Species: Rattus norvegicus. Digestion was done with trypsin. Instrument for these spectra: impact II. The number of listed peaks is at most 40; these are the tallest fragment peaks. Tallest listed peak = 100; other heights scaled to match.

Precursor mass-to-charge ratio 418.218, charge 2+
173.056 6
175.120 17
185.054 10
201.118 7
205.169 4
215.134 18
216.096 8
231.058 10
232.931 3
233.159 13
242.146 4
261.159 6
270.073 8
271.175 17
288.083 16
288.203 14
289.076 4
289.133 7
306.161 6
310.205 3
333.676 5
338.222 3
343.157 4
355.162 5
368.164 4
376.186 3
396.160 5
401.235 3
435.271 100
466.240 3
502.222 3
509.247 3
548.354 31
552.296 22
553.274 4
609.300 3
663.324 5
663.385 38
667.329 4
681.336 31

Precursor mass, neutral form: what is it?
A neutral mass of 834.421 Da follows from (m/z − 1.00728) × 2.

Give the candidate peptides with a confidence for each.
GDDIFLR, very strong

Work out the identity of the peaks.
173.056 -> b2; 175.120 -> y1; 261.159 -> internal IF; 270.073 -> b3-H2O; 271.175 -> y2-NH3; 288.083 -> b3; 288.203 -> y2; 376.186 -> internal DIF; 435.271 -> y3; 548.354 -> y4; 663.385 -> y5

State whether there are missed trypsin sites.
No, none.